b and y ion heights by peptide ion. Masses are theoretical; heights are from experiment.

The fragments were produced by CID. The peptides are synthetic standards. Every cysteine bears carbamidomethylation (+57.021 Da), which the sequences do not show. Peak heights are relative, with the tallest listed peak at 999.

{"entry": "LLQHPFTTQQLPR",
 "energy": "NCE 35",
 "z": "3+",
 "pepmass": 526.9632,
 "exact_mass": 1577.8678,
 "mz": [676.8571,513.3143,597.8170,385.2558,641.3729,272.1717,544.2984,654.3589,733.3992,227.1754,469.7584,371.7140,492.2929,612.8278,837.4617,533.7877,938.5094,419.2345,589.3456,742.4206,321.1901,355.2340,736.4141,368.7107,422.2378,495.7720,843.4683,1066.5680,175.1190,257.1608,1087.5895],
 "i": [999,619,390,290,260,220,200,190,180,150,140,110,100,100,90,80,80,70,70,60,50,50,50,30,30,30,30,30,20,20,20],
 "assignment": ["y11++","y4","b10++","y3","y5","y2","y9++","b11++","y12++","b2","b8++","y6++","b4","y10++","b7","b9++","b8","b7++","b5","y6","y5++","b3","b6","b6++","y7++","y8++","y7","b9","y1","y4++","y9"]}

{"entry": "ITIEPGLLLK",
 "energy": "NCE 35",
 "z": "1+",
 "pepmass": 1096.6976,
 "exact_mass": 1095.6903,
 "mz": [640.4392,837.5081,950.5921,724.4240,769.4818,882.5659,373.2809,486.3650,543.3865,611.3399,983.6136],
 "i": [999,150,100,90,80,60,20,20,20,20,20],
 "assignment": ["y6","b8","b9","b7","y7","y8","y3","y4","y5","b6","y9"]}

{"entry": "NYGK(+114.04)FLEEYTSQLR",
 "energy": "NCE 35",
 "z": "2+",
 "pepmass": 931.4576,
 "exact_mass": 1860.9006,
 "mz": [1285.6423,1025.4899,792.9045,874.4361,896.4472,1138.5739,767.4046,604.3413,503.2936,837.4254,764.3937,966.4680,1258.5739,1095.5105,577.2729,1359.6216,724.3413,1687.7963,416.2616,1574.7122,1584.8016,844.4017,1446.6536,1527.7802,335.1350,448.7273,288.2030,513.2485,787.8597,278.1135,548.2589,569.7906,629.7906,643.3248,680.3144],
 "i": [999,889,859,769,739,669,629,480,430,400,280,220,220,180,170,170,160,110,100,80,70,60,60,50,40,40,30,30,30,20,20,20,20,20,20],
 "assignment": ["y10","y8","y12++","y13++","y7","y9","y6","y5","y4","b6","y11++","b7","b9","b8","b4","b10","b5","b13","y3","b12","y12","b13++","b11","y11","b3","y7++","y2","y8++","b12++","b2","b8++","y9++","b9++","y10++","b10++"]}

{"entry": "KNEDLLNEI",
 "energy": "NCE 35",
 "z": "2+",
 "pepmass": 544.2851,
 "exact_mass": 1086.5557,
 "mz": [478.7378,600.2988,827.4258,488.2715,956.4683,243.1452,261.1445,487.2147,601.3555,357.1951,959.4680,414.2165,244.1110,845.4251,713.3828,716.3825,375.1874,372.1878],
 "i": [999,559,500,480,420,290,180,180,180,150,110,80,70,70,60,60,30,20],
 "assignment": ["b8++","b5","b7","y4","b8","b2","y2","b4","y5","b6++","y8","b7++","b4++","y7","b6","y6","y3","b3"]}

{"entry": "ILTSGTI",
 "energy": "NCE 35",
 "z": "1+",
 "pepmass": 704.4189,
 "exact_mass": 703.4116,
 "mz": [573.3243,478.2508,472.2766,377.2031,591.3348,415.2551,328.2231,227.1754,290.1711,233.1496],
 "i": [999,675,297,122,122,95,81,40,27,13],
 "assignment": ["b6","y5","b5","y4","y6","b4","b3","b2","y3","y2"]}

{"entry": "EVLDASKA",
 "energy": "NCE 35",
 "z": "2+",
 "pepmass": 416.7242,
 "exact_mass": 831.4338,
 "mz": [491.2460,376.2191,302.6687,305.1819,604.3301,218.1499,229.1183,372.2003,342.2024,615.2985,743.3934,457.2293,246.1266,528.2664,352.2029],
 "i": [999,959,849,809,480,450,270,80,60,50,50,30,20,20,10],
 "assignment": ["y5","y4","y6++","y3","y6","y2","b2","b7++","b3","b6","b7","b4","y5++","b5","y7++"]}

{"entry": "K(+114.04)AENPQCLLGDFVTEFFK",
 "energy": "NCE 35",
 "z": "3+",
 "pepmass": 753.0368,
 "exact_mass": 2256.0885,
 "mz": [584.7926,1089.5251,671.3399,528.2505,613.3033,570.2922,770.4083,917.4767,982.4645,844.4091,1032.5037,908.9304,793.8852,1055.4939,557.2678,1202.6093,441.2496,850.9213,471.7085,601.8082,443.2249,658.3503,738.3656,782.3792,294.1812,942.4098,391.6932,1315.6932,314.1823,516.7555,654.3206,1007.9826,1168.5779,1475.7239,545.2662,744.3510,802.3949],
 "i": [999,729,509,320,320,230,220,180,180,170,170,160,150,150,140,140,120,110,90,70,60,60,60,60,50,50,30,30,20,20,20,20,20,20,10,10,10],
 "assignment": ["b9++","y9","y5","b8++","b10++","y4","y6","y7","b16++","b14++","y8","b15++","b13++","b8","b4","y10","y3","y14++","b7++","y10++","b3","y11++","y12++","b6","y2","b7","b6++","y11","b2","y8++","b5","y17++","b9","y12","y9++","b12++","y13++"]}

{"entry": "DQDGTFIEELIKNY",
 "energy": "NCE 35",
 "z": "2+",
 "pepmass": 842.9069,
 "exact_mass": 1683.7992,
 "mz": [1261.5947,752.3699,424.2191,664.2573,1148.5106,1389.6897,908.4724,777.3414,779.4298,296.1241,537.3031,1021.5565,1168.6249,650.3872,906.3840,1035.4265,695.3484,1441.7209,1326.6940,721.3641,785.3934,517.1889,359.1198,244.0928,635.3399,663.8506,1269.6725,1503.7325],
 "i": [999,889,519,330,310,300,260,240,210,200,180,160,160,140,110,110,100,100,70,60,60,50,40,20,20,20,20,20],
 "assignment": ["b11","b13++","y3","b6","b10","b12","y7","b7","y6","y2","y4","y8","y9","y5","b8","b9","b12++","y12","y11","y12++","y13++","b5","b3","b2","y10++","y11++","y10","b13"]}

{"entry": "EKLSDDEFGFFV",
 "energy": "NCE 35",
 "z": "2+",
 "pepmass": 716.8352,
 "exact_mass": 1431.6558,
 "mz": [688.3148,658.2957,1168.5157,584.7615,265.1547,652.3139,573.2878,616.3130,964.4258,1175.5255,469.2445,817.3574,1021.4473,371.2289,458.2609,860.3825,1062.4415,1315.5841,412.2231,745.3555,258.1448,409.1823,975.4094],
 "i": [999,949,380,200,180,150,100,90,90,60,50,50,50,40,40,40,40,40,30,30,10,10,10],
 "assignment": ["b6","b11++","b10","b10++","y2","y11++","b5","y5","b8","y10","y4","b7","b9","b3","b4","y7","y9","b11","y3","y6","b2","b7++","y8"]}

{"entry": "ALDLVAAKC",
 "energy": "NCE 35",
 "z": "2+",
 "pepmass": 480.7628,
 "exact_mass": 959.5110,
 "mz": [449.2177,548.2861,512.3079,782.4771,654.3821,776.3971,378.1806,179.0485,300.1554,413.2395,583.3450,307.1435,661.3702,185.1284,388.7022,391.7422,445.2442],
 "i": [999,609,599,480,420,420,390,350,340,300,290,210,150,140,30,20,20],
 "assignment": ["y4","y5","b5","b8","b7","y7","y3","y1","b3","b4","b6","y2","y6","b2","y7++","b8++","y8++"]}